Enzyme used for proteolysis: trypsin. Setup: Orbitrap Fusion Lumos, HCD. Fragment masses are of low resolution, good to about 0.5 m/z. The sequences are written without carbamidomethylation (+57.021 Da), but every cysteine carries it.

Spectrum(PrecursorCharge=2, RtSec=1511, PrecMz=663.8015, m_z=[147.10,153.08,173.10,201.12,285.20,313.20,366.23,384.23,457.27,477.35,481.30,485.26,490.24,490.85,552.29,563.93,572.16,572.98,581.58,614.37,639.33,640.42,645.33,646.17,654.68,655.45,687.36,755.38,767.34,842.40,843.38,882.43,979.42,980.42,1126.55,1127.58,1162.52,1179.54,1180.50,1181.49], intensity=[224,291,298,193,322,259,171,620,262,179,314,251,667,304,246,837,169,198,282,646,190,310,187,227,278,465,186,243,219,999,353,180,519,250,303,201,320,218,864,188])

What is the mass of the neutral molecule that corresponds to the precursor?
1325.588 Da, which is the difference m/z − 1.00728 multiplied by 2.

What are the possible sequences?
VTFHSDYSNEK - 99%

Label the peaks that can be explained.
147.10 [y1] | 173.10 [a2] | 201.12 [b2] | 457.27 [a4] | 477.35 [y4] | 485.26 [b4] | 490.24 [y8^2+] | 563.93 [y9^2+] | 614.37 [y10^2+] | 640.42 [y5] | 654.68 [prec-H2O^2+] | 687.36 [b6] | 755.38 [y6] | 842.40 [y7] | 843.38 [y7 isotope] | 979.42 [y8] | 980.42 [y8 isotope] | 1126.55 [y9] | 1127.58 [y9 isotope] | 1162.52 [b10-H2O] | 1180.50 [b10] | 1181.49 [b10 isotope]

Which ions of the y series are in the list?
y1, y4, y5, y6, y7, y8, y9 and y10.